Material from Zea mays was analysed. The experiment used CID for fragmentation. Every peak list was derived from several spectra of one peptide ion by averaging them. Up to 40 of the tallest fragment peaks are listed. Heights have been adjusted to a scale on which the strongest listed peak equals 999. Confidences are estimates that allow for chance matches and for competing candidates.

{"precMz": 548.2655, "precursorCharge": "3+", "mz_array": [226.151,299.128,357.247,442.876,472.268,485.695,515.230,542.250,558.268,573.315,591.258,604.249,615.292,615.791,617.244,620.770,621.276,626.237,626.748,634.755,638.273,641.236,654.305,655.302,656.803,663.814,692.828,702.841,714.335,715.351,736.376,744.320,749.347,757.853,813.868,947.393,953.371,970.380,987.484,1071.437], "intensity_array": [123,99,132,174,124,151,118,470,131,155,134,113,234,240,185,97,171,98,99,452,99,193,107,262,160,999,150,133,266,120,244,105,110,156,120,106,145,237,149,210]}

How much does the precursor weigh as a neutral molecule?
It comes to 1641.775 Da, via (m/z − 1.00728) × 3.

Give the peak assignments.
y11^2 (663.814); precursor-H2O^3 (542.250); b11-H2O^2 (634.755); y12^2 (714.335); y11-NH3^2 (655.302); y6 (736.376); y10^2 iso1 (615.791); y10^2 (615.292); y11^3 (442.876); y13^2 (757.853); y5 (573.315); internal PNQNH (591.258); y3 (357.247); y9^2 (558.268); y4 (472.268); y2-H2O (226.151); y13-NH3^2 (749.347); b6-H2O (638.273); b3-H2O (299.128)

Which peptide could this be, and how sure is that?
QSTPNQNHYTDLPK (very high, 99%)